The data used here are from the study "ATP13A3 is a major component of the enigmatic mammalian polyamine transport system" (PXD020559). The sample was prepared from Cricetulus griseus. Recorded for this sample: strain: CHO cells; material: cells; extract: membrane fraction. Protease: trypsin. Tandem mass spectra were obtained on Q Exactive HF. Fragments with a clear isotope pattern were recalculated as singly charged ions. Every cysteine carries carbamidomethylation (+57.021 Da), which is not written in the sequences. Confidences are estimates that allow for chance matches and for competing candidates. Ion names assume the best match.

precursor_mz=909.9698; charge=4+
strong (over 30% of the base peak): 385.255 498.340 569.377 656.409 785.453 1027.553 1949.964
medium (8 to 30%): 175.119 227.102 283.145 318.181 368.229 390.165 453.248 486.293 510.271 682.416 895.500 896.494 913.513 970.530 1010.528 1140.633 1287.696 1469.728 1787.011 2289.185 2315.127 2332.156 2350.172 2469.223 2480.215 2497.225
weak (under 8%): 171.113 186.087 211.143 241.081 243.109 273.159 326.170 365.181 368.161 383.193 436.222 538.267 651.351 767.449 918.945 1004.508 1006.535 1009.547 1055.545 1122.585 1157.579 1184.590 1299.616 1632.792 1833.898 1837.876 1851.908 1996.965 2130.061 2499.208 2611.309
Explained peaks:
ion	m/z
y1	175.12
y3	385.26
y4	498.34
y5	569.38
y6	656.41
y7	785.45
y8	913.51
y9	970.53
y10	1027.55
y11	1140.63
y12	1287.70
b2	171.11
b3	318.18
b5	538.27
b6	651.35
b16^2+	918.95
b17	1949.96
b21	2350.17
b22	2497.23
y3-17	368.23
y8-18	895.50
y10-18	1009.55
y10-17	1010.53
b19-18	2130.06
b21-18	2332.16
b22-17	2480.22
a5	510.27
a22	2469.22
int GQ	186.09
int LP	211.14
int GGQ	243.11
int GFY	368.16
Suggested sequence: LGFYGLDESDLDKVFHLPTTTFIGGQESALPLR
Match probability: 99%
Mods: none
Chemical formula: C167H254N40O51
Calculated monoisotopic mass: 3635.8512 Da
Mass error: -0.3 ppm
Backbone bonds with an ion: 17 of 32
Precursor neutral mass: 3635.850 Da
Stretches of unproven order: L1-G2, Y4-G5, D7-H16, P18-T21, P31-L32